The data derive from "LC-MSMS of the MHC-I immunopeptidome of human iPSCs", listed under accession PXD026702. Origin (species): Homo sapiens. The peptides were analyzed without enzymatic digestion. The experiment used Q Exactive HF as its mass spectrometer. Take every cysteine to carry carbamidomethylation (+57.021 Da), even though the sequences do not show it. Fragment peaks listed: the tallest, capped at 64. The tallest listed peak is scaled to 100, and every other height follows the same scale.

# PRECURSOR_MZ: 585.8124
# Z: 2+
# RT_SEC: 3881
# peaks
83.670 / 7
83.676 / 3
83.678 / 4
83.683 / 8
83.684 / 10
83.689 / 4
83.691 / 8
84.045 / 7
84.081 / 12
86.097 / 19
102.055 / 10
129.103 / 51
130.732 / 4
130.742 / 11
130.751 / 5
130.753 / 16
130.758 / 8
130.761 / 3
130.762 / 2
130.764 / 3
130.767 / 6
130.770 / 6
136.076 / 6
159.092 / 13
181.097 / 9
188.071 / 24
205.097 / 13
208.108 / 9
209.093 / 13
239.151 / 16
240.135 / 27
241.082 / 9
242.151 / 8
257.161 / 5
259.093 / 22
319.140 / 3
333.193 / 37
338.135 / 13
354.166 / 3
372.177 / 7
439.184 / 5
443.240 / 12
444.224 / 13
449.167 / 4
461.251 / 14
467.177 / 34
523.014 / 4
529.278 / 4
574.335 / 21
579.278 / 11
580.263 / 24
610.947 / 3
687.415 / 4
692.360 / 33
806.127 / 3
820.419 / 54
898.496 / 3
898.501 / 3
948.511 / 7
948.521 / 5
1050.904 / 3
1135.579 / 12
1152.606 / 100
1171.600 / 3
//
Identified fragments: y1 +W (205.097), y2 +K (333.193), y3 +Q (461.251), y4 +I (574.335), y5 +L (687.415), y3-H2O (443.240), y3-NH3 (444.224), b2-H2O (208.108), b2-NH3 (209.093), b3-NH3 (338.135), b4-NH3 (467.177), b5-H2O (579.278), b5-NH3 (580.263), b6-H2O (692.360), b7-H2O (820.419), b8-H2O (948.511), internal-EE-H2O (241.082), internal-IQ (242.151), internal-QK (257.161), internal-EE (259.093), internal-EEL-H2O (354.166), internal-EEL (372.177), imm E-H2O (84.045), imm K-NH3 (84.081), imm L/I (86.097), imm E (102.055), imm W (159.092)
Best match: QPEELIQKW
How sure: very high, 99%
Elemental formula: C54H83N13O16 | Calculated mass: 1169.6081 Da | Intensity explained: 52% | Protein: Small subunit processome component 20 homolog (UTP20, O75691) | Location: 2495-2503 | Protein's organism: Homo sapiens | Stretches of unproven order: Q1-E4